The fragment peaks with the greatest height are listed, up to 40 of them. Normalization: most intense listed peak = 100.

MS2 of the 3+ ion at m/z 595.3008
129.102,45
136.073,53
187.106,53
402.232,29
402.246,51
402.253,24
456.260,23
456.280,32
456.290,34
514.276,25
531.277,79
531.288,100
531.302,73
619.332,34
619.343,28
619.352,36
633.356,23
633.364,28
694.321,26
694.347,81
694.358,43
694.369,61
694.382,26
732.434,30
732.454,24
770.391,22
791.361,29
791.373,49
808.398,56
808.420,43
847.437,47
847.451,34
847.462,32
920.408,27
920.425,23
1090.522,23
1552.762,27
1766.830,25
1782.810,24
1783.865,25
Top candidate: DVKIYLDENYERIN (very strong, 99%)
Calculated monoisotopic mass: 1782.8788 Da | Mass error: +1.0 ppm | Intensity explained: 43% | Cleavages seen: 8 of 13 | Species: Homo sapiens | Precursor neutral mass: 1782.881 Da
Peak assignments: 402.246 -> y3, 531.288 -> y4, 694.347 -> y5, 808.398 -> y6, 456.280 -> b4, 619.343 -> b5, 732.434 -> b6, 847.451 -> b7, 1090.522 -> b9, 791.373 -> y6-NH3, 920.408 -> y7-NH3, 1552.762 -> y12-NH3, 187.106 -> a2, 1783.865 -> precursor, 136.073 -> immonium Y

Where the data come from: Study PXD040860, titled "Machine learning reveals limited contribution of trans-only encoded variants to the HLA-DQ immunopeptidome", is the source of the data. The material is from Homo sapiens. There was no protease digestion in this experiment. The instrument used was TripleTOF 5600.